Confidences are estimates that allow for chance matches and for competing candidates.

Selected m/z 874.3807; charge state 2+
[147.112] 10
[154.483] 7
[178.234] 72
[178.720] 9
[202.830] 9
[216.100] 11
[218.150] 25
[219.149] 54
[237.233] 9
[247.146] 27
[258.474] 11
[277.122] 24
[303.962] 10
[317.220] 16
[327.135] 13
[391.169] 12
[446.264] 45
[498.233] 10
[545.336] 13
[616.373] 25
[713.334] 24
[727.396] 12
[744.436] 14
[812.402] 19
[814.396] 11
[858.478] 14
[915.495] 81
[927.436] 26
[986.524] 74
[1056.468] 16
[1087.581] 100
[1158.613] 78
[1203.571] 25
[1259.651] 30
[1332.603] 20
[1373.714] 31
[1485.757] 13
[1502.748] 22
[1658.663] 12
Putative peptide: DATQEFEDVGHSGEAR
Confidence in the match: fairly confident
Formula: C71H106N22O30; Monoisotopic mass: 1746.7445 Da; Precursor mass error: +1.3 ppm; Share of listed intensity explained: 10%; Cleavages seen: 5 of 15; Neutral mass: 1746.747 Da
Assigned peaks:
m/z 713.334: y7
m/z 812.402: y8
m/z 927.436: y9
m/z 1056.468: y10
m/z 1332.603: y12

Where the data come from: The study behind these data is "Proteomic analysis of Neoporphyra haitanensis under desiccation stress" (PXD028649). Taxon: Pyropia haitanensis. Experimental condition: material: thalli; treatment: hydrated (control). Cleavage enzyme: trypsin. The mass spectrometer used was Orbitrap Fusion Lumos, with HCD as the fragmentation method.